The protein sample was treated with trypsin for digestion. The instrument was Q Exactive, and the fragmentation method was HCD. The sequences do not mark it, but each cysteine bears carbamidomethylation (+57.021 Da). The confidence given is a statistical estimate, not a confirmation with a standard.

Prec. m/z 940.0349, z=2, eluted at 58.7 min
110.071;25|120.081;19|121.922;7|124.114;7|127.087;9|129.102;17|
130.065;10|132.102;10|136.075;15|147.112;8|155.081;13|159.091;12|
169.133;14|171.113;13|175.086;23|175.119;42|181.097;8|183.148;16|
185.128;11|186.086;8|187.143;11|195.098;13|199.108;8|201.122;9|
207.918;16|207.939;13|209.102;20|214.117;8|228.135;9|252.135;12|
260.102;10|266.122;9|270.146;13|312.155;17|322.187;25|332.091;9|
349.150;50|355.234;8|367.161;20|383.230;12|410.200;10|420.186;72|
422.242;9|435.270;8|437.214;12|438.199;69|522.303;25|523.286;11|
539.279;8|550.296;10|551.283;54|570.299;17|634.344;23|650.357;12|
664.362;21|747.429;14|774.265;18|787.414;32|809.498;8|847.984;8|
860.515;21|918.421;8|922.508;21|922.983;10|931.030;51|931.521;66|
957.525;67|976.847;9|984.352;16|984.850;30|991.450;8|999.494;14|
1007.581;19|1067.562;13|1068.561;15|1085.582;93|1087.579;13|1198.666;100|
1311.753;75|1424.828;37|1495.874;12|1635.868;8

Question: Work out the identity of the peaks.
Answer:
175.119	y1
322.187	y2
435.270	y3
522.303	y4
650.357	y5
787.414	y6
957.525	y8
1085.582	y9
1198.666	y10
1311.753	y11
1424.828	y12
1495.874	y13
186.086	b2
1068.561	y9-NH3
367.161	b4-NH3
437.214	b5-H2O
438.199	b5-NH3
550.296	b6-H2O
551.283	b6-NH3
664.362	b7-NH3
931.030	p-H2O 2+
931.521	p-NH3 2+
127.087	internal-GP-CO
155.081	internal-GP
171.113	internal-GL
181.097	internal-PT-H2O
185.128	internal-AL
199.108	internal-PT
201.122	internal-SL
252.135	internal-PTA-H2O
266.122	internal-HQ
270.146	internal-PTA
355.234	internal-LIQ
383.230	internal-PTAL
110.071	immonium H
120.081	immonium F

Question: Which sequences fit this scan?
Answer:
#1 QGPTALLIQGLHQSLFR | 99%

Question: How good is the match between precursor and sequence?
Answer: We calculate m/z 940.0311, so the error is +4.1 ppm.

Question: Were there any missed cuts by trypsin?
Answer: No.